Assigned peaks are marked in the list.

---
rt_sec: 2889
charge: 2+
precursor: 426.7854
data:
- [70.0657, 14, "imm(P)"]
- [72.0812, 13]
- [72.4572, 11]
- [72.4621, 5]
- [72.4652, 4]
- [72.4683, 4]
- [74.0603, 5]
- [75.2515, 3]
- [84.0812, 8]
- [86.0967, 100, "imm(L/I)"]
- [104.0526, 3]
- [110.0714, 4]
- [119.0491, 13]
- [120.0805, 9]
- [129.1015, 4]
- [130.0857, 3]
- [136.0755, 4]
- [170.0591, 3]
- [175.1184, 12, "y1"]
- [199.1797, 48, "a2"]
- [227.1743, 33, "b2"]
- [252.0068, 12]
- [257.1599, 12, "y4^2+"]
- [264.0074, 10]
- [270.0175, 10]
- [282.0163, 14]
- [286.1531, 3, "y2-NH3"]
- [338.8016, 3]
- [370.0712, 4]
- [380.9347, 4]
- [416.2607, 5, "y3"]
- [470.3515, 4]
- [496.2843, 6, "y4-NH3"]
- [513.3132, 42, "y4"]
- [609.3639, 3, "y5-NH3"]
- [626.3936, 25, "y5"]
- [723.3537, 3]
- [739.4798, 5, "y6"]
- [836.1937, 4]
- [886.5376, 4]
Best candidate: ILLPLQR - 0.99
PTMs: none | Formula: C40H73N11O9 | Theoretical neutral mass: 851.5593 Da | Matched intensity: 65% | Bonds covered: 5 of 6 | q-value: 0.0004 | Protein: Putative Regulatory protein, MerR family (NITMOv2_0130, A0A0K2G6L3) | Residues: 131-137 | Order taken from the database: L5-Q6

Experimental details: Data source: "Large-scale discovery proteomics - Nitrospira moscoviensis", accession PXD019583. Organism: Nitrospira moscoviensis. Recorded for this sample: run type: fraction series; strain: M-1; genome: NZ_CP011801.1; material: cells; medium: NOB mineral salts medium with nitrite; setting: membrane bioreactor, steady state; extract: soluble protein fraction, high pH reversed-phase fractionated; fraction: high pH fraction 8. The digesting enzyme was trypsin. Run on Q Exactive.